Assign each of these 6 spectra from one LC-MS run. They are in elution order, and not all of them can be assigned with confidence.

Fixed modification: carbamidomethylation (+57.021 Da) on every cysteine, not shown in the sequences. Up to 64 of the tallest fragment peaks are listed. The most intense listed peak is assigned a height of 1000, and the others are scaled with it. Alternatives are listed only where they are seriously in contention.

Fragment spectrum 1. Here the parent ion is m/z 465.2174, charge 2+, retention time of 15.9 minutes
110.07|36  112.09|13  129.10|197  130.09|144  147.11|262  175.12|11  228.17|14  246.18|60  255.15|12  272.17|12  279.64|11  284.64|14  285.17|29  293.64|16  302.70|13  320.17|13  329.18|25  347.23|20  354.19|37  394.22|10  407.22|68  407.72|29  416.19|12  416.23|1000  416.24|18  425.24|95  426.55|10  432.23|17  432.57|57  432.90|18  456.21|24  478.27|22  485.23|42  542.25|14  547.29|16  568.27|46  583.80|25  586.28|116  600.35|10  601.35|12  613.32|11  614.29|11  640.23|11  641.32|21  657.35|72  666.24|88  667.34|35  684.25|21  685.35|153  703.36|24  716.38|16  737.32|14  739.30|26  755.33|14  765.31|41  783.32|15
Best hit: RQS(+79.97)MTVK, probability 99%
PTMs: phosphorylation on S3
Source protein: Breakpoint cluster region protein (BCR, P11274)
Taxon: Homo sapiens
Precursor neutral mass: 928.420 Da
Interpreted peaks:
110.07|36[n/a]  112.09|13[immonium R-NH3]  129.10|197[y1-H2O]  130.09|144[y1-NH3]  147.11|262[y1]  175.12|11[n/a]  228.17|14[y2-H2O]  246.18|60[y2]  255.15|12[n/a]  272.17|12[n/a]  279.64|11[n/a]  284.64|14[n/a]  285.17|29[b2]  293.64|16[b5-H3PO4++]  302.70|13[n/a]  320.17|13[n/a]  329.18|25[n/a]  347.23|20[y3]  354.19|37[b3-H3PO4]  394.22|10[n/a]  407.22|68[n/a]  407.72|29[n/a]  416.19|12[n/a]  416.23|1000[p-H3PO4++]  416.24|18[n/a]  425.24|95[n/a]  426.55|10[n/a]  432.23|17[n/a]  432.57|57[n/a]  432.90|18[n/a]  456.21|24[p-H2O++]  478.27|22[y4]  485.23|42[b4-H3PO4]  542.25|14[n/a]  547.29|16[y5-H3PO4]  568.27|46[n/a]  583.80|25[n/a]  586.28|116[b5-H3PO4]  600.35|10[n/a]  601.35|12[n/a]  613.32|11[n/a]  614.29|11[n/a]  640.23|11[n/a]  641.32|21[n/a]  657.35|72[n/a]  666.24|88[b5-H2O]  667.34|35[n/a]  684.25|21[b5]  685.35|153[b6-H3PO4]  703.36|24[n/a]  716.38|16[n/a]  737.32|14[n/a]  739.30|26[n/a]  755.33|14[a6]  765.31|41[b6-H2O]  783.32|15[b6]

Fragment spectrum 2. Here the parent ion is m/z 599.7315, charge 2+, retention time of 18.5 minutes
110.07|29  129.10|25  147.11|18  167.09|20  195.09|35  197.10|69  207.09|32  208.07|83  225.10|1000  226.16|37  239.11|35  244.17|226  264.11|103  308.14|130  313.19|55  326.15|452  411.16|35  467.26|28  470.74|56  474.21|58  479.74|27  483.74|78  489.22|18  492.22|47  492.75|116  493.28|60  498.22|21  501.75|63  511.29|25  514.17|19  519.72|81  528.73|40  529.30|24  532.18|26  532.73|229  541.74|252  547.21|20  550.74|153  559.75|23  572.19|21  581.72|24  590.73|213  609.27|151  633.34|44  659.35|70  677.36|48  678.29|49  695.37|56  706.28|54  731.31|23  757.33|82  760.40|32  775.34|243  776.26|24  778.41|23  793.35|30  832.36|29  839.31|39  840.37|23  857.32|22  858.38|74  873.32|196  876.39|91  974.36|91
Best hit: SHTPS(+79.97)PTS(+79.97)PK, probability 99%
PTMs: phosphorylation on S5 and phosphorylation on S8
Source protein: Adenylyl cyclase-associated protein 2 (CAP2, P40123)
Taxon: Homo sapiens
Precursor neutral mass: 1197.448 Da
Interpreted peaks:
110.07|29[immonium H]  129.10|25[y1-H2O]  147.11|18[y1]  167.09|20[n/a]  195.09|35[n/a]  197.10|69[a2]  207.09|32[b2-H2O]  208.07|83[n/a]  225.10|1000[b2]  226.16|37[y2-H2O]  239.11|35[internal-HT]  244.17|226[y2]  264.11|103[n/a]  308.14|130[b3-H2O]  313.19|55[y3-H3PO4]  326.15|452[b3]  411.16|35[y3]  467.26|28[n/a]  470.74|56[n/a]  474.21|58[n/a]  479.74|27[n/a]  483.74|78[n/a]  489.22|18[n/a]  492.22|47[b5-H3PO4]  492.75|116[n/a]  493.28|60[n/a]  498.22|21[n/a]  501.75|63[n/a]  511.29|25[y5-H3PO4]  514.17|19[n/a]  519.72|81[n/a]  528.73|40[n/a]  529.30|24[n/a]  532.18|26[n/a]  532.73|229[n/a]  541.74|252[n/a]  547.21|20[y9-H2O++]  550.74|153[p-H3PO4++]  559.75|23[n/a]  572.19|21[b5-H2O]  581.72|24[n/a]  590.73|213[p-H2O++]  609.27|151[y5]  633.34|44[n/a]  659.35|70[n/a]  677.36|48[n/a]  678.29|49[y6-H3PO4]  695.37|56[n/a]  706.28|54[n/a]  731.31|23[n/a]  757.33|82[n/a]  760.40|32[n/a]  775.34|243[y7-H3PO4]  776.26|24[y6]  778.41|23[n/a]  793.35|30[n/a]  832.36|29[n/a]  839.31|39[n/a]  840.37|23[n/a]  857.32|22[b8-H3PO4]  858.38|74[n/a]  873.32|196[y7]  876.39|91[y8-H3PO4]  974.36|91[y8]

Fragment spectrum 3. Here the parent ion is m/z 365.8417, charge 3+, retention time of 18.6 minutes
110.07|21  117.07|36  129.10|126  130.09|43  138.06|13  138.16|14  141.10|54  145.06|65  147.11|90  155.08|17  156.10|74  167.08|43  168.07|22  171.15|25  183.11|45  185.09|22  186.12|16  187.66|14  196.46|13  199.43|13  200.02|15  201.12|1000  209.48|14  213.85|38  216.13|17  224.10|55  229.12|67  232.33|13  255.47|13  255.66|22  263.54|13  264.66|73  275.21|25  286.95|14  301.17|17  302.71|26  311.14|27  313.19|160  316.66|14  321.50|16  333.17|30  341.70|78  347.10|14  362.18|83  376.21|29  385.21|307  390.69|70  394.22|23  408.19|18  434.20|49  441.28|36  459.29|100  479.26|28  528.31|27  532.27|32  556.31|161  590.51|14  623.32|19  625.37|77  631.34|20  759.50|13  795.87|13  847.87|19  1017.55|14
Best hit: DISGPS(+79.97)PSKK, probability 99%
PTMs: phosphorylation on S6
Source protein: Methylthioribulose-1-phosphate dehydratase (APIP, Q96GX9)
Taxon: Homo sapiens
Precursor neutral mass: 1094.503 Da
Interpreted peaks:
110.07|21[n/a]  117.07|36[internal-SG-CO]  129.10|126[y1-H2O]  130.09|43[y1-NH3]  138.06|13[n/a]  138.16|14[n/a]  141.10|54[n/a]  145.06|65[internal-SG]  147.11|90[y1]  155.08|17[internal-GP]  156.10|74[n/a]  167.08|43[internal-PS-H2O]  168.07|22[n/a]  171.15|25[n/a]  183.11|45[n/a]  185.09|22[internal-PS]  186.12|16[n/a]  187.66|14[n/a]  196.46|13[n/a]  199.43|13[n/a]  200.02|15[n/a]  201.12|1000[a2]  209.48|14[n/a]  213.85|38[n/a]  216.13|17[internal-SK]  224.10|55[n/a]  229.12|67[b2]  232.33|13[n/a]  255.47|13[n/a]  255.66|22[n/a]  263.54|13[n/a]  264.66|73[y5-H3PO4++]  275.21|25[y2]  286.95|14[n/a]  301.17|17[n/a]  302.71|26[n/a]  311.14|27[n/a]  313.19|160[y6-H3PO4++]  316.66|14[n/a]  321.50|16[n/a]  333.17|30[n/a]  341.70|78[y7-H3PO4++]  347.10|14[n/a]  362.18|83[y6++]  376.21|29[n/a]  385.21|307[y8-H3PO4++]  390.69|70[y7++]  394.22|23[n/a]  408.19|18[n/a]  434.20|49[y8++]  441.28|36[y4-H2O]  459.29|100[y4]  479.26|28[n/a]  528.31|27[y5-H3PO4]  532.27|32[n/a]  556.31|161[n/a]  590.51|14[n/a]  623.32|19[n/a]  625.37|77[y6-H3PO4]  631.34|20[n/a]  759.50|13[n/a]  795.87|13[n/a]  847.87|19[n/a]  1017.55|14[n/a]

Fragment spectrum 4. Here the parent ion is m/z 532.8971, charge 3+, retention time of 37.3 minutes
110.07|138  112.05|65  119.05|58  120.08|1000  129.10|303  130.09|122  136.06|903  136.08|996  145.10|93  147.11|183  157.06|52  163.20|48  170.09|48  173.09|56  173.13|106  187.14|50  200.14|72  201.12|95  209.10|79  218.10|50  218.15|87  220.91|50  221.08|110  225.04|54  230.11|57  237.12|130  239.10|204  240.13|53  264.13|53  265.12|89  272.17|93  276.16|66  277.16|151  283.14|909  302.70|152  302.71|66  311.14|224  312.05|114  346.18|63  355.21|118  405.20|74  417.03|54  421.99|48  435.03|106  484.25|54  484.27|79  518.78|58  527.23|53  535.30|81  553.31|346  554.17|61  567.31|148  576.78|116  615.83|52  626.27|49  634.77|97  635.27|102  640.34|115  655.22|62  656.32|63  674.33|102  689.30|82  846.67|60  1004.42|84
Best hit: FYY(+79.97)TAGSSSPTHAK, probability 55%; else FYYTAGS(+79.97)SSPTHAK, probability 15%; else FYYTAGSS(+79.97)SPTHAK, probability 10%; else FYYT(+79.97)AGSSSPTHAK, probability 10%
Too few site-determining ions to place the modification firmly.
Source protein: Claudin-11 (CLDN11, O75508)
Taxon: Homo sapiens
Precursor neutral mass: 1595.669 Da
Interpreted peaks, taking the likeliest candidate:
110.07|138[immonium H]  112.05|65[n/a]  119.05|58[n/a]  120.08|1000[immonium F]  129.10|303[y1-H2O]  130.09|122[y1-NH3]  136.06|903[n/a]  136.08|996[immonium Y]  145.10|93[internal-TA-CO]  147.11|183[y1]  157.06|52[n/a]  163.20|48[n/a]  170.09|48[n/a]  173.09|56[internal-TA]  173.13|106[n/a]  187.14|50[n/a]  200.14|72[y2-H2O]  201.12|95[y2-NH3]  209.10|79[internal-HA]  218.10|50[n/a]  218.15|87[y2]  220.91|50[n/a]  221.08|110[n/a]  225.04|54[n/a]  230.11|57[internal-TAG]  237.12|130[n/a]  239.10|204[n/a]  240.13|53[n/a]  264.13|53[n/a]  265.12|89[n/a]  272.17|93[n/a]  276.16|66[n/a]  277.16|151[y5++]  283.14|909[a2]  302.70|152[n/a]  302.71|66[n/a]  311.14|224[b2]  312.05|114[n/a]  346.18|63[n/a]  355.21|118[y3]  405.20|74[n/a]  417.03|54[n/a]  421.99|48[n/a]  435.03|106[n/a]  484.25|54[n/a]  484.27|79[n/a]  518.78|58[n/a]  527.23|53[n/a]  535.30|81[y5-H2O]  553.31|346[y5]  554.17|61[b3]  567.31|148[n/a]  576.78|116[n/a]  615.83|52[n/a]  626.27|49[n/a]  634.77|97[y12-H2O++]  635.27|102[y12-H2O++ M+1]  640.34|115[y6]  655.22|62[b4]  656.32|63[n/a]  674.33|102[n/a]  689.30|82[n/a]  846.67|60[n/a]  1004.42|84[n/a]

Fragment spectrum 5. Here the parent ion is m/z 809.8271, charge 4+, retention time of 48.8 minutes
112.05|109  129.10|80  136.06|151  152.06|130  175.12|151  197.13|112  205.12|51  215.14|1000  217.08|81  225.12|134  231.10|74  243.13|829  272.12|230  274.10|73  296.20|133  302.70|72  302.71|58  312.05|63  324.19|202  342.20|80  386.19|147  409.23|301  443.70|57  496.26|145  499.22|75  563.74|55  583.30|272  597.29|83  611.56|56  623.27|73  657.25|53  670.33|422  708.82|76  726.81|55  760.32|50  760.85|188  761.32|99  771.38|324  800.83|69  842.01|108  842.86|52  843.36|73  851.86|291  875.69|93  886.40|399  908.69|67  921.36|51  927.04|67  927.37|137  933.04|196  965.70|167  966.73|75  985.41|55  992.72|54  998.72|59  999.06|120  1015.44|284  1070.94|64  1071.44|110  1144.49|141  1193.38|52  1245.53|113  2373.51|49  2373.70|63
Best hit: ELVGDTGS(+79.97)QEGDHEPSGSETEEDTSSSPHR, probability 60%; else ELVGDT(+79.97)GSQEGDHEPSGSETEEDTSSSPHR, probability 25%
Too few site-determining ions to place the modification firmly.
Source protein: Small integral membrane protein 13 (SMIM13, P0DJ93)
Taxon: Homo sapiens
Precursor neutral mass: 3235.279 Da
Interpreted peaks, taking the likeliest candidate:
112.05|109[n/a]  129.10|80[n/a]  136.06|151[n/a]  152.06|130[n/a]  175.12|151[y1]  197.13|112[n/a]  205.12|51[y3++]  215.14|1000[a2]  217.08|81[internal-DT]  225.12|134[b2-H2O]  231.10|74[internal-ET]  243.13|829[b2]  272.12|230[internal-VGD]  274.10|73[internal-GDT]  296.20|133[n/a]  302.70|72[n/a]  302.71|58[n/a]  312.05|63[n/a]  324.19|202[b3-H2O]  342.20|80[b3]  386.19|147[y7++]  409.23|301[y3]  443.70|57[y8++]  496.26|145[y4]  499.22|75[y9-H2O++]  563.74|55[y10-H2O++]  583.30|272[y5]  597.29|83[b6-H2O]  611.56|56[n/a]  623.27|73[y11++]  657.25|53[n/a]  670.33|422[y6]  708.82|76[n/a]  726.81|55[n/a]  760.32|50[n/a]  760.85|188[n/a]  761.32|99[n/a]  771.38|324[y7]  800.83|69[n/a]  842.01|108[n/a]  842.86|52[y16-H2O++]  843.36|73[y16-H2O++ M+1]  851.86|291[y16++]  875.69|93[n/a]  886.40|399[y8]  908.69|67[n/a]  921.36|51[n/a]  927.04|67[n/a]  927.37|137[n/a]  933.04|196[n/a]  965.70|167[y27+++]  966.73|75[n/a]  985.41|55[n/a]  992.72|54[n/a]  998.72|59[y28+++]  999.06|120[y28+++ M+1]  1015.44|284[y9]  1070.94|64[y20++]  1071.44|110[y20++ M+1]  1144.49|141[y10]  1193.38|52[n/a]  1245.53|113[y11]  2373.51|49[n/a]  2373.70|63[n/a]

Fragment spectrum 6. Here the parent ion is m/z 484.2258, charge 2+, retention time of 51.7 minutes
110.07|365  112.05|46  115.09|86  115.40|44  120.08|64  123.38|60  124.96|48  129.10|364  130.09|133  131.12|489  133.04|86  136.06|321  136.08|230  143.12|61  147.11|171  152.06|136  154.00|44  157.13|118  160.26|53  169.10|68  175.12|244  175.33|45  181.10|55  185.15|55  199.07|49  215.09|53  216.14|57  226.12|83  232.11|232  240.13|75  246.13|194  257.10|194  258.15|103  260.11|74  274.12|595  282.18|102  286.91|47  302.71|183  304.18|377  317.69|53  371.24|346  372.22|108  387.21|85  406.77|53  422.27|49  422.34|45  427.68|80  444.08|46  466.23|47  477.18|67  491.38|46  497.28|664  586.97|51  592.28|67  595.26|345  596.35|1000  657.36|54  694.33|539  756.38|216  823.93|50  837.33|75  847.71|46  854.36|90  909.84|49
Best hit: LCVGS(+79.97)PVR, probability 99%
PTMs: phosphorylation on S5
Source protein: E3 ubiquitin-protein ligase HUWE1 (HUWE1, Q7Z6Z7)
Taxon: Homo sapiens
Precursor neutral mass: 966.437 Da
Interpreted peaks:
110.07|365[n/a]  112.05|46[n/a]  115.09|86[n/a]  115.40|44[n/a]  120.08|64[n/a]  123.38|60[n/a]  124.96|48[n/a]  129.10|364[n/a]  130.09|133[n/a]  131.12|489[n/a]  133.04|86[immonium C(cam)]  136.06|321[n/a]  136.08|230[n/a]  143.12|61[n/a]  147.11|171[n/a]  152.06|136[n/a]  154.00|44[n/a]  157.13|118[n/a]  160.26|53[n/a]  169.10|68[n/a]  175.12|244[y1]  175.33|45[n/a]  181.10|55[n/a]  185.15|55[n/a]  199.07|49[n/a]  215.09|53[n/a]  216.14|57[n/a]  226.12|83[n/a]  232.11|232[internal-CV-CO]  240.13|75[n/a]  246.13|194[a2]  257.10|194[n/a]  258.15|103[n/a]  260.11|74[internal-CV]  274.12|595[b2]  282.18|102[n/a]  286.91|47[n/a]  302.71|183[n/a]  304.18|377[n/a]  317.69|53[n/a]  371.24|346[y3]  372.22|108[n/a]  387.21|85[n/a]  406.77|53[n/a]  422.27|49[n/a]  422.34|45[n/a]  427.68|80[y7++]  444.08|46[n/a]  466.23|47[n/a]  477.18|67[n/a]  491.38|46[n/a]  497.28|664[y5-H3PO4]  586.97|51[n/a]  592.28|67[n/a]  595.26|345[y5]  596.35|1000[y6-H3PO4]  657.36|54[n/a]  694.33|539[y6]  756.38|216[y7-H3PO4]  823.93|50[n/a]  837.33|75[y7-NH3]  847.71|46[n/a]  854.36|90[y7]  909.84|49[n/a]

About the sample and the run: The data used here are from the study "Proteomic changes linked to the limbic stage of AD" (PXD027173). Organism of origin: Homo sapiens. Postmortem brain regions affected in the limbic stage of Alzheimer's disease (Braak III-IV) were compared with control brains by global proteomics, acetylation stoichiometry and phosphoproteomics. The regions are total hippocampus, CA1, entorhinal cortex and perirhinal cortex. Only 7 runs are deposited here, all from Alzheimer's disease tissue, mostly phosphoproteome runs. Conditions of this sample: material: brain tissue, hippocampal formation; clinical group: Alzheimer's disease (Braak stage III-IV); extract: Fe(III)-IMAC phosphopeptide enrichment. Proteins were cut into peptides with trypsin. Instrument and fragmentation method: Q Exactive HF, HCD.